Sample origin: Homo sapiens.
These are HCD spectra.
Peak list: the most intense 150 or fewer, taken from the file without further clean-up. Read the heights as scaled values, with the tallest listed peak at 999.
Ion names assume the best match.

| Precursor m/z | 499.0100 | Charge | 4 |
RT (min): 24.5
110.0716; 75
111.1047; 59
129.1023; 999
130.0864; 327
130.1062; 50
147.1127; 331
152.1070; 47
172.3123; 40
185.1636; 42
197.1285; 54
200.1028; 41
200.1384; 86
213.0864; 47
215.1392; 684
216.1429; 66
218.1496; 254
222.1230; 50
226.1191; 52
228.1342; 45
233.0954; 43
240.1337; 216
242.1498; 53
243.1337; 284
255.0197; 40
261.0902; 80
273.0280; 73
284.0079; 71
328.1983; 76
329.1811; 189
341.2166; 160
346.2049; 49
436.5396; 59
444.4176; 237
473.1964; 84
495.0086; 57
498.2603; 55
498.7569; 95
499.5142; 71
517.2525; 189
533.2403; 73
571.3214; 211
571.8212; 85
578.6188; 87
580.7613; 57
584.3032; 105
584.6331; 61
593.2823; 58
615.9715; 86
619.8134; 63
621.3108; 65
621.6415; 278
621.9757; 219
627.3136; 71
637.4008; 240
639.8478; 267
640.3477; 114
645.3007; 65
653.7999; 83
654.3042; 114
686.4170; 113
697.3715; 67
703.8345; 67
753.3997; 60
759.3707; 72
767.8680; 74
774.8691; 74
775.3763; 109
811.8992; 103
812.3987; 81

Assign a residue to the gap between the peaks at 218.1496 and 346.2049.
Taking the difference yields 128.0553, in agreement with glutamine (Q), residue mass 128.0586.

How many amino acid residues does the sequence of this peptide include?
It contains 17 residues.

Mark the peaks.
- 147.1127: y1+
- 218.1496: y2+
- 346.2049: y3+
- 686.4170: y6+
- 571.3214: y10++
- 639.8478: y11++
- 697.3715: y12++
- 811.8992: y14++
- 584.3032: y15+++
- 627.3136: y16+++
- 243.1337: b2+
- 654.3042: b11++
- 436.5396: b11+++
- 774.8691: b13++
- 129.1023: y1-H2O+
- 130.0864: y1-NH3+
- 200.1384: y2-H2O+
- 328.1983: y3-H2O+
- 329.1811: y3-NH3+
- 645.3007: b11-H2O++
- 215.1392: a2+
- 200.1028: internal QA
- 213.0864: internal PD
- 228.1342: internal QV
- 242.1498: internal IQ
- 341.2166: internal IQV
- 473.1964: internal KDND
- 110.0716: imm. H
- 130.1062: y1-H2O+ isotope
- 216.1429: a2+ isotope
- 571.8212: y10++ isotope
- 584.6331: y15+++ isotope
- 640.3477: y11++ isotope
- 775.3763: b13++ isotope
- 812.3987: y14++ isotope

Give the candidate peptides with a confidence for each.
  LEKDNDHSRPDIQVQAK [0.99]

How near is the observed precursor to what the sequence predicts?
Theory gives m/z 499.0079; the error is then +4.2 ppm.

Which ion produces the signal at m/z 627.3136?
m/z: 627.3136 | Ion: y16+++ | Description: the last 16 residues (EKDNDHSRPDIQVQAK), charge 3+